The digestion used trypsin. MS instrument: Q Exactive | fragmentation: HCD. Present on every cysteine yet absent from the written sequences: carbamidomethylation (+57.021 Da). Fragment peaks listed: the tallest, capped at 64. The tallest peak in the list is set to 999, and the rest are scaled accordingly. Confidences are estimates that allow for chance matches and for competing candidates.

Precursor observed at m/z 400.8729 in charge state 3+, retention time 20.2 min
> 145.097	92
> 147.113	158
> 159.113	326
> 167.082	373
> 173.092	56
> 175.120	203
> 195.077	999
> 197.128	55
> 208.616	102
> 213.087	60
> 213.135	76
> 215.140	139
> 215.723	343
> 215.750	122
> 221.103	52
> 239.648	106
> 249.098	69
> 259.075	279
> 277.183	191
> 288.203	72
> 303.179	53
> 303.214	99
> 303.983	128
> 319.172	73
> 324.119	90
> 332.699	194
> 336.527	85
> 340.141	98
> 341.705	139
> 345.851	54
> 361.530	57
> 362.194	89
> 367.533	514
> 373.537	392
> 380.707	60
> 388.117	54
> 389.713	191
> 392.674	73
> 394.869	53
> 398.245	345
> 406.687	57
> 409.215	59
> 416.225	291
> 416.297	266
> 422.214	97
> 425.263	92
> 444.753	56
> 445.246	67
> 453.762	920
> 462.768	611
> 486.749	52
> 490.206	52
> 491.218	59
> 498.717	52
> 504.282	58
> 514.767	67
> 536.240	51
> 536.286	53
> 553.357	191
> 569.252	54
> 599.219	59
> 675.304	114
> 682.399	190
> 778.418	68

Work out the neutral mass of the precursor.
1199.597 Da, found by subtracting 1.00728 from the m/z and multiplying the difference by 3.

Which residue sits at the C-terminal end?
Lysine, symbol K.

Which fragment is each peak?
y7-H2O 2+	453.76
y7 2+	462.77
y6 2+	398.25
b2-H2O	259.08
y3	416.30
y5-H2O 2+	332.70
y4 2+	277.18
y4	553.36
y5	682.40
y1	147.11
y5 2+	341.71
y2	303.21
b2-CH4SO	213.09
y8-CH4SO 2+	504.28
b3-H2O	388.12
y8 2+	536.29
precursor-H2O 3+	394.87

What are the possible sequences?
EM[+15.9949]ELEHIRK
Chance of being right: 0.99

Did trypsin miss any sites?
It contains 1, located after R8.